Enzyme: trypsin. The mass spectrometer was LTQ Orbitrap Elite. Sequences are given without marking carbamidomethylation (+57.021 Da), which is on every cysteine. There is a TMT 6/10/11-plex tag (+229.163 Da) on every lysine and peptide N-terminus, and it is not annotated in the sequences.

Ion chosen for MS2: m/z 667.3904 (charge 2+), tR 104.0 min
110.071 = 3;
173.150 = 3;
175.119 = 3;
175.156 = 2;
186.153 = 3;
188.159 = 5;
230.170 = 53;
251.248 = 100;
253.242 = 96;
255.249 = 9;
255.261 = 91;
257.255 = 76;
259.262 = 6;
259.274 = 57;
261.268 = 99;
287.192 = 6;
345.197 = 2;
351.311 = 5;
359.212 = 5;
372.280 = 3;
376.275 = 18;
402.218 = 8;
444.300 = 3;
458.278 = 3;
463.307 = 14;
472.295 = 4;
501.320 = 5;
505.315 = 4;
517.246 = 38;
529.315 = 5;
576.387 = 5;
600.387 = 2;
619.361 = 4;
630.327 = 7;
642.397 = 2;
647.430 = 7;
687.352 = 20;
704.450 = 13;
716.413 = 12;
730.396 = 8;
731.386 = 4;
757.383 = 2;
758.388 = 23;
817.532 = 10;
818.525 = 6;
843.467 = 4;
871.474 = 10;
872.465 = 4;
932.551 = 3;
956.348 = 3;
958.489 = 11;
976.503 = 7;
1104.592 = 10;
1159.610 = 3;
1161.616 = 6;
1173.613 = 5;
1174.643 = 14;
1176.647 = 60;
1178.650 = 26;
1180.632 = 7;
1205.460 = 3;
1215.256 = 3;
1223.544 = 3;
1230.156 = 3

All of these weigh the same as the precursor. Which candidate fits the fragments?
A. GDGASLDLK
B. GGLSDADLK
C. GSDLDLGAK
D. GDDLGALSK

D
Matching the b and y ions to the spectrum gives 6 for A, 4 for B, 3 for C and 14 for D.

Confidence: almost certain
Fragment assignments:
376.275  y1
463.307  y2
576.387  y3
647.430  y4
704.450  y5
817.532  y6
932.551  y7
287.192  b1
402.218  b2
517.246  b3
630.327  b4
687.352  b5
758.388  b6
871.474  b7
730.396  a6
230.170  tag ion